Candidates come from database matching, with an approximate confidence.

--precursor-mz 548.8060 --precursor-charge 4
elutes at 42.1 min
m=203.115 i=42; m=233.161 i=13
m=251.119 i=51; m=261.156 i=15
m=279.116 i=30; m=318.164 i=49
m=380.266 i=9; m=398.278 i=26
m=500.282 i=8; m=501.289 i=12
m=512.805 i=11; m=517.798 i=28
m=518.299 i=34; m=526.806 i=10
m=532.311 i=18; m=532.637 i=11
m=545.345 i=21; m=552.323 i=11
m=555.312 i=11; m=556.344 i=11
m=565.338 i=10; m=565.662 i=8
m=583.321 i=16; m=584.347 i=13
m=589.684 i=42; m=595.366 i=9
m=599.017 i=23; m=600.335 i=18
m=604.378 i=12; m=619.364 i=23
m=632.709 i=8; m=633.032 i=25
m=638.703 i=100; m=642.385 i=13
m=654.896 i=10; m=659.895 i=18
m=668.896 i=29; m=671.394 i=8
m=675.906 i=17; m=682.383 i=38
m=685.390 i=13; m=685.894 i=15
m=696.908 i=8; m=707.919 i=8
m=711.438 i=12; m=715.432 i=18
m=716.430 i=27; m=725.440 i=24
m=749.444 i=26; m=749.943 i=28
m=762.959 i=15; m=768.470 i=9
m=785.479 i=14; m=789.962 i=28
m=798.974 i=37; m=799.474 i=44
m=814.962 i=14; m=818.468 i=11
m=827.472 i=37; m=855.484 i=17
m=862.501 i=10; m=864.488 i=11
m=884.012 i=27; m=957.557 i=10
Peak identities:
318.164,y3
715.432,y7
862.501,y8
500.282,y9++
642.385,y11++
762.959,y13++
827.472,y14++
884.012,y15++
589.684,y15+++
957.557,y16++
638.703,y16+++
682.383,y17+++
279.116,b2
818.468,y14-H2O++
251.119,a2
398.278,internal GIKV
Putative IDs:
  FMFLEQLRKHFGIKVPTT (99%)
Modifications: none
Molecular formula: C104H162N26O24S
Mass error: -1.2 ppm
Explained intensity: 37%
Backbone bonds with an ion: 10 of 17
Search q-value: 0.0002
Protein match: Mitochondrial dicarboxylate carrier (Slc25a10, Q9QZD8)
Residues: 270-287
Measured neutral mass: 2191.195 Da
Order not fixed by the main ion series: Q6-L7, R8-K9, G12-V15, P16-T18

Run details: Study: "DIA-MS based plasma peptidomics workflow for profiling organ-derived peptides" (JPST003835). Sample species: Mus musculus. Conditions of this sample: material: kidney; extract: endogenous peptide extract. The analysis was done without digesting the sample with a protease. MS used: timsTOF HT.